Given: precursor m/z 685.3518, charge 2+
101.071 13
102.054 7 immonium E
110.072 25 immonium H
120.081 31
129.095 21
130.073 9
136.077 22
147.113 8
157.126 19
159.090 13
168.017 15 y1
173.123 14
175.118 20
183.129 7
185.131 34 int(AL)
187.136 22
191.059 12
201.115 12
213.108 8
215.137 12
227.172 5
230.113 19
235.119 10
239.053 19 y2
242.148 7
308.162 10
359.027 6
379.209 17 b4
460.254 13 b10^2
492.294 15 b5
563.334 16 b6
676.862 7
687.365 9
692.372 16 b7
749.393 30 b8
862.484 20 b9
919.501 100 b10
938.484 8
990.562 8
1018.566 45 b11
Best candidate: VAHALAEGLGVIAC[Methylthio]
Confidence: almost certain
Mods: methylthio (MMTS) blocking on C14
Formula: C59H100N16O17S2
Theoretical neutral mass: 1368.6894 Da
Mass error: -0.2 ppm
Bonds covered: 10 of 13
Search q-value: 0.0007
Protein match: Triosephosphate isomerase (TPI1, P00940)
Position in protein: 113-126
Precursor neutral mass: 1368.689 Da
Cleavage: one end was not made by the enzyme

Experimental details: Sample species: Gallus gallus. Conditions of this sample: strain: specific-pathogen-free White Leghorn; material: spleen; time: 4 days post-infection. Digestion of the proteins employed trypsin. The instrument in this experiment was Q Exactive.